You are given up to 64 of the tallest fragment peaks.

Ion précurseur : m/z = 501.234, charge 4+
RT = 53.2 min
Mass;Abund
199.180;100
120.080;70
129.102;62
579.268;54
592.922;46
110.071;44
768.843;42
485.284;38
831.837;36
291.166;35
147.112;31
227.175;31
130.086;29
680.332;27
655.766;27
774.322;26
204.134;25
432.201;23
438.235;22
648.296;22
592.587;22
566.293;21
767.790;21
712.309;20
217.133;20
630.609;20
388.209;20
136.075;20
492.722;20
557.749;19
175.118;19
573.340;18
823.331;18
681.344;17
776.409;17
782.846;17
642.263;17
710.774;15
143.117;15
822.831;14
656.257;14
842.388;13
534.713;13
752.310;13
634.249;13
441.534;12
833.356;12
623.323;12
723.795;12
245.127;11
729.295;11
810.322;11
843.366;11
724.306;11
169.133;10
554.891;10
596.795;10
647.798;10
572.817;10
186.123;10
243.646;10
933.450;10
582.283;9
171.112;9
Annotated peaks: -
Plausible peptides: not identified
Measured neutral mass: 2000.907 Da

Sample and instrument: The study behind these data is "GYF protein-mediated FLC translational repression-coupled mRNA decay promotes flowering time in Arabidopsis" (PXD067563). The sample was prepared from Arabidopsis thaliana. Sample details: material: seedlings; time: 1 week old; genotype: gyf-1 complemented with pGYF1-GYF1-GFP; treatment: GFP-Trap pull-down; extract: GFP-Trap immunoprecipitate, on-bead digest. The protein sample was treated with trypsin for digestion. Instrument: Orbitrap Eclipse (fragmentation by HCD).